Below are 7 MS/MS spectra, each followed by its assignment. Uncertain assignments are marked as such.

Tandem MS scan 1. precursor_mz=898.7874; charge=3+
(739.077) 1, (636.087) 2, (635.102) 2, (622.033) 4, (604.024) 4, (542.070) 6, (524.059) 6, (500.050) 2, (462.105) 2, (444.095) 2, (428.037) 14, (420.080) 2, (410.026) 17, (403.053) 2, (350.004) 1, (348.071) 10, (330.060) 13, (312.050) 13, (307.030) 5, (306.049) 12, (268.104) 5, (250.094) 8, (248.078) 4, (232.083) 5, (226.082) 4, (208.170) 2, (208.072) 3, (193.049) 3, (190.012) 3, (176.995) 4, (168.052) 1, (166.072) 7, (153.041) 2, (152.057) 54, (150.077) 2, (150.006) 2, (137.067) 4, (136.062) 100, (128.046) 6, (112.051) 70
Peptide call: not identified

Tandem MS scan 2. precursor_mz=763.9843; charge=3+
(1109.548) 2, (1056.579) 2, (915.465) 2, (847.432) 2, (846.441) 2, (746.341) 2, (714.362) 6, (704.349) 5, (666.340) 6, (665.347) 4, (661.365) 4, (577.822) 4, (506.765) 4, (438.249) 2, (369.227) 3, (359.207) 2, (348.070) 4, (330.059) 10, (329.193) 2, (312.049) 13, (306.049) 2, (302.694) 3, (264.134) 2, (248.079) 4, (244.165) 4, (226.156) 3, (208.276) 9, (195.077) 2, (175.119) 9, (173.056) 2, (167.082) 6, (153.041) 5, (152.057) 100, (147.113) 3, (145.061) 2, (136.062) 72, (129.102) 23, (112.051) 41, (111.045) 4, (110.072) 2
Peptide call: unidentified

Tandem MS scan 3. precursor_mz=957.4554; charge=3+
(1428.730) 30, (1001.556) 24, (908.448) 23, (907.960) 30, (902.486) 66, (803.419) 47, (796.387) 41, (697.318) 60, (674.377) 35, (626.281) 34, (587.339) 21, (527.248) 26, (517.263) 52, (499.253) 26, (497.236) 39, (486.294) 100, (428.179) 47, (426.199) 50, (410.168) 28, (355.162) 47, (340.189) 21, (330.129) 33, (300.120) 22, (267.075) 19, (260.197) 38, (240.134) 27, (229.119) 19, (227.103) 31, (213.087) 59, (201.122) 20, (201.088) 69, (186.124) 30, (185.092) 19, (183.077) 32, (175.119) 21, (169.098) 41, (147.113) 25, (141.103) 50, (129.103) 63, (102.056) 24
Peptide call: no peptide assigned

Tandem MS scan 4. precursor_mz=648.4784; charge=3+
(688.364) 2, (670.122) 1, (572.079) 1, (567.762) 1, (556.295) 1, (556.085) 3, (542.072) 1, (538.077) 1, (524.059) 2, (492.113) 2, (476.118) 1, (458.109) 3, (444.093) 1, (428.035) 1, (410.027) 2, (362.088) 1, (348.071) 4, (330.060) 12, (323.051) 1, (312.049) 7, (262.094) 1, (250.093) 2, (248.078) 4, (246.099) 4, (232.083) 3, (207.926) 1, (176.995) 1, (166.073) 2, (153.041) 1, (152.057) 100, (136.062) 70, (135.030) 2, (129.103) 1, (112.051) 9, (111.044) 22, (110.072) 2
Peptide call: unassigned

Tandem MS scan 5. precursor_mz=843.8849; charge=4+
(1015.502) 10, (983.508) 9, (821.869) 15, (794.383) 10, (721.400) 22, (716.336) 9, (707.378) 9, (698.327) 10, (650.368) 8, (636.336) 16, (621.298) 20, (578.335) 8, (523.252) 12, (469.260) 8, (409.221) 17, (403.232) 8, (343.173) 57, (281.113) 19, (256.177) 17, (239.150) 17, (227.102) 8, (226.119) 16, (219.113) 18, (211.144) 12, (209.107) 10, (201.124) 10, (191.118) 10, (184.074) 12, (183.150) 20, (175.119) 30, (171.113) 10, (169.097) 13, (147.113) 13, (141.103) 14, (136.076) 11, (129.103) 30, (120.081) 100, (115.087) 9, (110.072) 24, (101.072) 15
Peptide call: unknown

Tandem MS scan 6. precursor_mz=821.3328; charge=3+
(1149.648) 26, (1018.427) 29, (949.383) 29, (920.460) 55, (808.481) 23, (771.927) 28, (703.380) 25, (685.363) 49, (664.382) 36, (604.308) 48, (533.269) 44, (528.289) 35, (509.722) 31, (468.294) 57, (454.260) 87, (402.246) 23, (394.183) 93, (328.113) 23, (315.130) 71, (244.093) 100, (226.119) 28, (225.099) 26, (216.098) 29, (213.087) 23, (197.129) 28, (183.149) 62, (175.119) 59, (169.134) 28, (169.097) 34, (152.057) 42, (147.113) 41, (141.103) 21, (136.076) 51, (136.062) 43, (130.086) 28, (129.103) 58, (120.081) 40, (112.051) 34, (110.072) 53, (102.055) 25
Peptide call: unknown

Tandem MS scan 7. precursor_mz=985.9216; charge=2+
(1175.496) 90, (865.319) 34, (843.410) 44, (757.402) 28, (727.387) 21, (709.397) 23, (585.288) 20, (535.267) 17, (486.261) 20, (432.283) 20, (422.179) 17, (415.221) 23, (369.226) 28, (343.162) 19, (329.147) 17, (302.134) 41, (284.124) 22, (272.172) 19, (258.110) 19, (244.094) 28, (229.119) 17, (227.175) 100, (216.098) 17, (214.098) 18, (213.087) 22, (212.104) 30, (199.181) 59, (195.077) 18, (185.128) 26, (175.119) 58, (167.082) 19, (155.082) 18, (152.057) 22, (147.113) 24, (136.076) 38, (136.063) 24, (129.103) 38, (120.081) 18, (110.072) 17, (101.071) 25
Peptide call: no reliable match

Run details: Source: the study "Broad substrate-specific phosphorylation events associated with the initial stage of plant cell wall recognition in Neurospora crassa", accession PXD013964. The sample was prepared from Neurospora crassa. Digestion was done with trypsin. For these measurements the instrument was Q Exactive.